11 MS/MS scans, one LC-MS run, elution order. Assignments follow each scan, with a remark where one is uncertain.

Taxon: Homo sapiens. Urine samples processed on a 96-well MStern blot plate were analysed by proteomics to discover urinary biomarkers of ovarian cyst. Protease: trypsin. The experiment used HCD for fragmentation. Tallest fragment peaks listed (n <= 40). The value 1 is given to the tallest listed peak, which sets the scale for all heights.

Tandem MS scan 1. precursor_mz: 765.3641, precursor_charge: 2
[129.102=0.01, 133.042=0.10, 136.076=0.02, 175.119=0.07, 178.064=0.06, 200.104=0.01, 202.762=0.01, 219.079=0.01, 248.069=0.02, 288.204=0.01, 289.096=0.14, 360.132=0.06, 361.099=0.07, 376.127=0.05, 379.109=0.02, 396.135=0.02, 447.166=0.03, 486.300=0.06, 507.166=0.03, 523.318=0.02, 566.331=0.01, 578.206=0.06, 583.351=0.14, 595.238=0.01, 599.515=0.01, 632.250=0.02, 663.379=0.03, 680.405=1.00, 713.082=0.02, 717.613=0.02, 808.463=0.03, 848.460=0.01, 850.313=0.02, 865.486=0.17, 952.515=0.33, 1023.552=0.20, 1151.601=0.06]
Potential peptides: {"MSC[+57.0215]QASGQPPPTIR": 0.99}
Elemental formula: C62H104N20O21S2 | Backbone bonds with an ion: 11 of 13 | Stretches of unproven order: M1-S2, P11-T12
Assignments: {"133.042": "imm C(cam)", "175.119": "y1+", "219.079": "b2+", "248.069": "SC[+57.0215] internal", "288.204": "y2+", "289.096": "C[+57.0215]Q internal", "360.132": "C[+57.0215]QA internal", "361.099": "b3-H2O+", "376.127": "SC[+57.0215]Q internal", "379.109": "b3+", "447.166": "SC[+57.0215]QA internal", "486.300": "y4+", "507.166": "b4+", "566.331": "y5-NH3+", "578.206": "b5+", "583.351": "y5+", "663.379": "y6-NH3+", "680.405": "y6+", "808.463": "y7+", "848.460": "y8-NH3+", "850.313": "b8+", "865.486": "y8+", "952.515": "y9+", "1023.552": "y10+", "1151.601": "y11+"}

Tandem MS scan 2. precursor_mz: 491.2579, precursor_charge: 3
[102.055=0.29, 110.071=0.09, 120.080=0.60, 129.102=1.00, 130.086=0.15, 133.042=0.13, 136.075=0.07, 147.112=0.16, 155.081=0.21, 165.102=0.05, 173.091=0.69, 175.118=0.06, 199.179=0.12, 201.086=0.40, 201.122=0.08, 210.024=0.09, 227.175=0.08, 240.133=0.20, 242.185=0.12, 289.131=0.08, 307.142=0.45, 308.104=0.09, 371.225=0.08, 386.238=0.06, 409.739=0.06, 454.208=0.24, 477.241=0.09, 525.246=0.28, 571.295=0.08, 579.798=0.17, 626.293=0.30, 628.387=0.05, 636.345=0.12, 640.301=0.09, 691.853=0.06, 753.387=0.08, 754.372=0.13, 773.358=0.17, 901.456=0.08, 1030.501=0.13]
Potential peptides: {"AELKEKFTAFC[+57.0215]K": 0.99}
Elemental formula: C67H106N16O19S | Backbone bonds with an ion: 10 of 11 | Stretches of unproven order: A1-E2
Assignments: {"102.055": "imm E", "120.080": "imm F", "129.102": "y1-H2O+", "130.086": "y1-NH3+", "133.042": "imm C(cam)", "147.112": "y1+", "173.091": "a2+", "201.086": "b2+", "242.185": "LK internal", "289.131": "y2-H2O+", "307.142": "y2+", "308.104": "FC[+57.0215] internal", "371.225": "ELK internal", "386.238": "KEK internal", "454.208": "y3+", "525.246": "y4+", "579.798": "y9++", "626.293": "y5+", "636.345": "y10++", "691.853": "y11-H2O++", "773.358": "y6+", "901.456": "y7+", "1030.501": "y8+"}

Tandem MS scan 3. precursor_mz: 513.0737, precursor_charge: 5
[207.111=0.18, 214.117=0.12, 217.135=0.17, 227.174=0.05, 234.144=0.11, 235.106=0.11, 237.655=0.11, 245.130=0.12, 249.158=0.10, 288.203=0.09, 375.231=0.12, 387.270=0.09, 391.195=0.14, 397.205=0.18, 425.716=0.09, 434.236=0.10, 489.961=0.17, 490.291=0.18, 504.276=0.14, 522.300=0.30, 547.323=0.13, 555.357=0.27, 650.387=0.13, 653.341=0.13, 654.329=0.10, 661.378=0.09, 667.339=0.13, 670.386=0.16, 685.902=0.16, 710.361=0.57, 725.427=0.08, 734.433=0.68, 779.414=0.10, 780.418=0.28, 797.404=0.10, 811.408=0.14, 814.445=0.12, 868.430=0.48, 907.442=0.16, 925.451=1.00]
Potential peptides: {"AKAYLEEEC[+57.0215]PATLRKYLKYSK": 0.90}
Elemental formula: C116H185N29O34S | Backbone bonds with an ion: 8 of 20 | Stretches of unproven order: A1-Y4, T12-K18, S20-K21
Assignments: {"234.144": "y2+", "397.205": "y3+", "434.236": "b4+", "489.961": "y12+++", "490.291": "y12+++ M+1", "547.323": "b5+", "650.387": "y10++", "685.902": "y11++", "725.427": "y12-H2O++", "734.433": "y12++", "814.445": "y13++"}

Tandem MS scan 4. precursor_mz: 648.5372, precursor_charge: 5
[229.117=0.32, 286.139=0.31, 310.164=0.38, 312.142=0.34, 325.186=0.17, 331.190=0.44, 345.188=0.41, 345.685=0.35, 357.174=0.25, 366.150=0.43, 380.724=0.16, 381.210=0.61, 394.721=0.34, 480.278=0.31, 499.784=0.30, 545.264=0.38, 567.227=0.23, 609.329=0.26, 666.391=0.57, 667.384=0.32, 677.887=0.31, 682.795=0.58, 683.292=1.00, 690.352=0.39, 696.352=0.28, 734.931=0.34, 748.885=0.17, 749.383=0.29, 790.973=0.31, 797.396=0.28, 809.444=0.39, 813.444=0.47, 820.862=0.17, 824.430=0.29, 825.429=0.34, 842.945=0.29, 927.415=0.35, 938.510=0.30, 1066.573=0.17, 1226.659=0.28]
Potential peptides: {"QLKEHAVEGDC[+57.0215]DFQLLKLDGKFSVVYAK via the M+1 peak": 0.80, "QLKEHAVEGDC[+57.0215]DFQ[+0.9840]LLKLDGKFSVVYAK": 0.05, "Q[+0.9840]LKEHAVEGDC[+57.0215]DFQLLKLDGKFSVVYAK": 0.05}
Assignments for the leading candidate: {"229.117": "VE internal", "286.139": "VEG internal", "310.164": "b5-NH3++", "345.188": "b6-H2O++", "357.174": "AVEG internal", "381.210": "y3+", "394.721": "b7-H2O++", "480.278": "y4+", "499.784": "y9++", "545.264": "b10-H2O++", "677.887": "y12++", "682.795": "b12-H2O++", "683.292": "b12-NH3++", "690.352": "b6-NH3+", "749.383": "y19+++", "790.973": "y14++", "813.444": "y7+", "1226.659": "y11+"}

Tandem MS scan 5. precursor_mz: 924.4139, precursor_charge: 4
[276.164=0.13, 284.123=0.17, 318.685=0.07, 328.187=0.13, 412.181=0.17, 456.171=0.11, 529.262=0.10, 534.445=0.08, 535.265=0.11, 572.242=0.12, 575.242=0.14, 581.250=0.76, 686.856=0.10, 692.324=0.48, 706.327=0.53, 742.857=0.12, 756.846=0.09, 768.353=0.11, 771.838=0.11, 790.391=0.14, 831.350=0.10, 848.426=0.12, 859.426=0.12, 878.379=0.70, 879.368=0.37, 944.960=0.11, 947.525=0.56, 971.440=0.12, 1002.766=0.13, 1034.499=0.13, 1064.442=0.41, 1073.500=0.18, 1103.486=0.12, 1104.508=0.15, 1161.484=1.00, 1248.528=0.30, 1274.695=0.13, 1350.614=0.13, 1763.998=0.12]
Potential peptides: {"ADDKVYPGEQYTYMLLATEEQSPGEGDGNC[+57.0215]VTR via the M+1 peak": 0.90}
Elemental formula: C156H237N41O59S2 | Backbone bonds with an ion: 11 of 32 | Stretches of unproven order: A1-V5, P7-Q10, Y11-M14, L15-Q21, G24-E25, G26-D27, G28-N29, C30-V31, T32-R33
Assignments: {"276.164": "y2+", "284.123": "PGE internal", "412.181": "b4-H2O+", "456.171": "PGEGD internal", "529.262": "b5+", "535.265": "y4+", "572.242": "y11-H2O++", "575.242": "PGEQY internal", "581.250": "y11++", "692.324": "b6+", "706.327": "y6+", "756.846": "b13-H2O++", "831.350": "b14++", "878.379": "y8+", "971.440": "b17-NH3++", "1064.442": "y10+", "1103.486": "b10+", "1161.484": "y11+", "1248.528": "y12+"}

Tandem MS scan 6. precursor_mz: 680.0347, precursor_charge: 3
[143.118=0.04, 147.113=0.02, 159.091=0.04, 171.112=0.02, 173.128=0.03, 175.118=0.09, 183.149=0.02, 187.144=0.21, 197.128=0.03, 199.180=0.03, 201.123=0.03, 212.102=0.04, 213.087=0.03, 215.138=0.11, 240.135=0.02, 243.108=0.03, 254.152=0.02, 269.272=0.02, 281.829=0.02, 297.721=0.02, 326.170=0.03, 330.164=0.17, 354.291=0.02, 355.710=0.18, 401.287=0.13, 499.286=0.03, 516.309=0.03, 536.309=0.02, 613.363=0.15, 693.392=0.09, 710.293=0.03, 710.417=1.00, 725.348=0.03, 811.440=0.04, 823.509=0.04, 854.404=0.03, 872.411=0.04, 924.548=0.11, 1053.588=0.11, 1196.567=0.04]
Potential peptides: {"TLDLGENQLETLPPDLLR via the M+1 peak": 0.90}
Elemental formula: C89H149N23O31 | Backbone bonds with an ion: 9 of 17 | Stretches of unproven order: T1-L2, L4-L9, T11-L12
Assignments: {"143.118": "LG-CO internal", "171.112": "LG internal", "175.118": "y1+", "187.144": "a2+", "197.128": "b2-H2O+", "213.087": "PD internal", "215.138": "b2+", "243.108": "NQ internal", "326.170": "PDL internal", "330.164": "b3+", "355.710": "y6++", "401.287": "y3+", "499.286": "y4-NH3+", "516.309": "y4+", "613.363": "y5+", "693.392": "y6-NH3+", "710.417": "y6+", "725.348": "b7-H2O+", "924.548": "y8+", "1053.588": "y9+", "1196.567": "b11-H2O+"}

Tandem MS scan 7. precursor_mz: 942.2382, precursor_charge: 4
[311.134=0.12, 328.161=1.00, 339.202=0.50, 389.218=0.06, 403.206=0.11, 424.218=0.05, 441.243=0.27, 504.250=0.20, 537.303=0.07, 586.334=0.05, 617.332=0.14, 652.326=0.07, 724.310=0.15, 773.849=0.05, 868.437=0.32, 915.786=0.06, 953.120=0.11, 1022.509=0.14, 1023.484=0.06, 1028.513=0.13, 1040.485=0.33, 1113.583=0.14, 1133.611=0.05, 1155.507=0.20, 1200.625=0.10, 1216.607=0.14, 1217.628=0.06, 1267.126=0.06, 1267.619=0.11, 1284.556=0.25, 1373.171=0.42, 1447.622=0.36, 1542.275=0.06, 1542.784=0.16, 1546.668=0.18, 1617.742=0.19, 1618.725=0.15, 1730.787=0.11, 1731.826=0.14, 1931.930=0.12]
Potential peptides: {"NNVILQPLQPDTPYKITVIAVYEDGDGGHLTGNGR via the M+1 peak": 0.90}
Elemental formula: C166H262N46O54 | Backbone bonds with an ion: 19 of 34 | Stretches of unproven order: N2-V3, L5-Q6, P7-Q9, P10-D11, P13-K15, I16-V18, G25-D26, G27-H29, G32-R35
Assignments: {"311.134": "b3-NH3+", "328.161": "b3+", "339.202": "LQP internal", "389.218": "PYK internal", "403.206": "y4+", "424.218": "b4-NH3+", "441.243": "b4+", "504.250": "y5+", "537.303": "b5-NH3+", "617.332": "y6+", "652.326": "PLQPDT internal", "724.310": "y14++", "773.849": "y15++", "868.437": "y9+", "915.786": "y26+++", "1022.509": "y20++", "1028.513": "y29+++", "1040.485": "y11+", "1155.507": "y12+", "1216.607": "y23++", "1217.628": "y34+++", "1267.126": "y24++", "1267.619": "y24++ M+1", "1284.556": "y13+", "1373.171": "y26++", "1447.622": "y14+", "1542.275": "y29++", "1542.784": "y29++ M+1", "1546.668": "y15+", "1617.742": "y16+", "1730.787": "y17+"}

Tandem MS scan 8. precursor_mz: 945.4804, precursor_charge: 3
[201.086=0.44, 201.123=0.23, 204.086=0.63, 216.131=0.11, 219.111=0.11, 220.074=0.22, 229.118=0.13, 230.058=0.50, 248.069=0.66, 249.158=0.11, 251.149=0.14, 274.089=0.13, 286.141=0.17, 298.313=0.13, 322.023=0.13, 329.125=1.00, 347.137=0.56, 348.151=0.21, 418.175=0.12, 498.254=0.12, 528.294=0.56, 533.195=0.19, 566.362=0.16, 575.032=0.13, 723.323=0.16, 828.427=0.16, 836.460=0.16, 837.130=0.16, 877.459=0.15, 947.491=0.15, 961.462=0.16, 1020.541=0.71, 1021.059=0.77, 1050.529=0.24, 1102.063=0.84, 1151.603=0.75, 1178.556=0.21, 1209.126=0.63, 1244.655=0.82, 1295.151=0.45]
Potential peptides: {"C[+57.0215]SVADVYPFDRLEIDLLKGDHLMK": 0.90}
Elemental formula: C126H200N32O38S2 | Backbone bonds with an ion: 8 of 23 | Stretches of unproven order: C1-S2, P8-L17, K18-D20, H21-K24
Assignments: {"201.123": "ID-CO internal", "220.074": "a2+", "229.118": "ID internal", "230.058": "b2-H2O+", "248.069": "b2+", "251.149": "HL internal", "286.141": "VAD internal", "329.125": "b3-H2O+", "347.137": "b3+", "418.175": "b4+", "528.294": "y4+", "533.195": "b5+", "828.427": "y7+", "1020.541": "y17++", "1102.063": "y18++", "1151.603": "y19++", "1209.126": "y20++", "1244.655": "y21++"}

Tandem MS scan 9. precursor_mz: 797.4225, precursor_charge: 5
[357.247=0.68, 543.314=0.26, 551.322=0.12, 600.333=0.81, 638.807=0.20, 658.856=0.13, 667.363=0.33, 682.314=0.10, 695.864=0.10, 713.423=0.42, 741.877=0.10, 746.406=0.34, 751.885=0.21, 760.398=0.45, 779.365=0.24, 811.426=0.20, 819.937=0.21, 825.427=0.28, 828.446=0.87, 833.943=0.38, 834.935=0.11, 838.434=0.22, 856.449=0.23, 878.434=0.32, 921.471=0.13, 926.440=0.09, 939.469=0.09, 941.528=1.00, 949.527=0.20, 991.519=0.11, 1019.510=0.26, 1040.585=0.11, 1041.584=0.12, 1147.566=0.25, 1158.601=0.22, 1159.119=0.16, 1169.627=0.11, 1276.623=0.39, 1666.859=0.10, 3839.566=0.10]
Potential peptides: {"AILDKLHNLNSNWFPEGSKPFIYQEVIDLGGEPIK via the M+1 peak": 0.90}
Elemental formula: C185H281N45O53 | Backbone bonds with an ion: 11 of 34 | Stretches of unproven order: A1-N12, P15-Q24, G31-E32, P33-K35
Assignments: {"357.247": "y3+", "543.314": "y5+", "600.333": "y6+", "658.856": "b12-NH3++", "667.363": "b12++", "713.423": "y7+", "751.885": "b13-NH3++", "760.398": "b13++", "811.426": "y8-NH3+", "825.427": "b14-NH3++", "828.446": "y8+", "833.943": "b14++", "941.528": "y9+", "1040.585": "y10+", "1041.584": "y10+ M+1", "1158.601": "y21++", "1169.627": "y11+", "1666.859": "b14+"}

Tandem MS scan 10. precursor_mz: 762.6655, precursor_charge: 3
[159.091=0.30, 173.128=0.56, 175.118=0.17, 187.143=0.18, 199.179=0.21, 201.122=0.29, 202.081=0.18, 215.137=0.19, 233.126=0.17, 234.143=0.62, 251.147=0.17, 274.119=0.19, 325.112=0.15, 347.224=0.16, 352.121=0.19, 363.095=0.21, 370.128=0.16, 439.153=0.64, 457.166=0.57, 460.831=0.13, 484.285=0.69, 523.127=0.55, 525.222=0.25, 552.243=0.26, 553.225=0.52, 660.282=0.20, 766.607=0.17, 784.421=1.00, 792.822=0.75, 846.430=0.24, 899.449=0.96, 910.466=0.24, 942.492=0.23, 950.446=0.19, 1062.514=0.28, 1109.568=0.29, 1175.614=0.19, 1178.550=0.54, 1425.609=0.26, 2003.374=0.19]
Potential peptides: {"EGSNSLIC[+57.0215]SC[+57.0215]DYDGGSVHISK via the M+1 peak": 0.90}
Elemental formula: C92H145N27O37S2 | Backbone bonds with an ion: 7 of 20 | Stretches of unproven order: E1-I7, C8-D11, G14-V17, S20-K21
Assignments: {"202.081": "GGS internal", "234.143": "y2+", "347.224": "y3+", "363.095": "SC[+57.0215]D internal", "370.128": "b4-H2O+", "457.166": "b5-H2O+", "484.285": "y4+", "523.127": "C[+57.0215]SC[+57.0215]D internal", "660.282": "y12-H2O++", "784.421": "y8+", "792.822": "y14++", "899.449": "y9+", "1062.514": "y10+"}

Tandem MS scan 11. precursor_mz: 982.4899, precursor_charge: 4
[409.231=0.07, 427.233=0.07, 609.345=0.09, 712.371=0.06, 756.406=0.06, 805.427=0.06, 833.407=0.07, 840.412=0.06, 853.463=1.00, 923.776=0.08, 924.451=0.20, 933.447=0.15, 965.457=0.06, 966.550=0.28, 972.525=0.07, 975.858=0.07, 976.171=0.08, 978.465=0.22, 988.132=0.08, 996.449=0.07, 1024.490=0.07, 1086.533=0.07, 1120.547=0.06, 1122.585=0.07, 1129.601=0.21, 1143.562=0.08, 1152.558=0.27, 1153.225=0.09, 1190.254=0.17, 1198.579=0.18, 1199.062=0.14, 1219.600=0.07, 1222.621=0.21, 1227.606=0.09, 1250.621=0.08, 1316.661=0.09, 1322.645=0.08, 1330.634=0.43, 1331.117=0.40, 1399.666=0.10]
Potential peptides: {"ASSIIDELFQDRFFTREPQDTYHYLPFSLPHR via the M+1 peak": 0.90}
Elemental formula: C181H261N47O52 | Backbone bonds with an ion: 10 of 31 | Stretches of unproven order: A1-S3, I4-D11, R12-D20, T21-Y22, S28-L29, P30-R32
Assignments: {"409.231": "y3+", "427.233": "y7++", "609.345": "y5+", "756.406": "y6+", "853.463": "y7+", "966.550": "y8+", "1086.533": "b10-H2O+", "1120.547": "y18-NH3++", "1129.601": "y9+", "1198.579": "b20++", "1219.600": "b11+", "1227.606": "y29+++", "1330.634": "b22++"}